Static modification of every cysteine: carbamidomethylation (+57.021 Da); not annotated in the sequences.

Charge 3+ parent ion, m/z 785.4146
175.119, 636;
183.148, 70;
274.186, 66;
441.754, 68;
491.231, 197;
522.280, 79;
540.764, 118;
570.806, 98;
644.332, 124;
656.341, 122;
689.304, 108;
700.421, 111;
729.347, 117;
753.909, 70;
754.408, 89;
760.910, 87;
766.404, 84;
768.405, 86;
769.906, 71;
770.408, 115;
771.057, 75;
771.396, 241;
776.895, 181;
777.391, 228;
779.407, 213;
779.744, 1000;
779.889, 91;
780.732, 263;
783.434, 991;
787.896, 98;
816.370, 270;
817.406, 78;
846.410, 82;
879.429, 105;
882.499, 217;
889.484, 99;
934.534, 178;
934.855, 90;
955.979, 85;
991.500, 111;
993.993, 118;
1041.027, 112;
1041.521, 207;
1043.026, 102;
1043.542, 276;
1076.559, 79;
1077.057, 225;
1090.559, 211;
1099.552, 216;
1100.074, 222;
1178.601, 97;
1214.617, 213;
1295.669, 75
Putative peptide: RLVVEADGGSRGNPGPAGYGAVVR (very likely)
Modified residues: none | Molecular formula: C100H164N34O32 | Calculated mass: 2353.2251 Da | Share of listed intensity explained: 53% | Cleavages seen: 11 of 23 | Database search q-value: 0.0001 | From protein: Bifunctional protein (Ribonuclease H/phosphoglycerate mutase) (FRAAL2221, Q0RNL6) | Residues: 22-45 | Neutral mass: 2353.222 Da
Identified fragments: 175.119 y1, 274.186 y2, 889.484 y9, 522.280 y11 2+, 1214.617 y13, 879.429 y19 2+, 1043.026 y22 2+, 1099.552 y23 2+, 783.434 b7, 570.806 b11 2+, 656.341 b13 2+, 955.979 b20 2+, 991.500 b21 2+, 1041.027 b22 2+, 1090.559 b23 2+, 777.391 y17-H2O 2+, 766.404 b7-NH3, 779.407 parent-H2O 3+, 779.744 parent-NH3 3+, 1041.521 b22 2+ iso1

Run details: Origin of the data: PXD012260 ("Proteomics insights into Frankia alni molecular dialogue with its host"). The sample material stems from Frankia alni ACN14a. Recorded for this sample: strain: ACN14a. Protease used: trypsin. Measured on Q Exactive.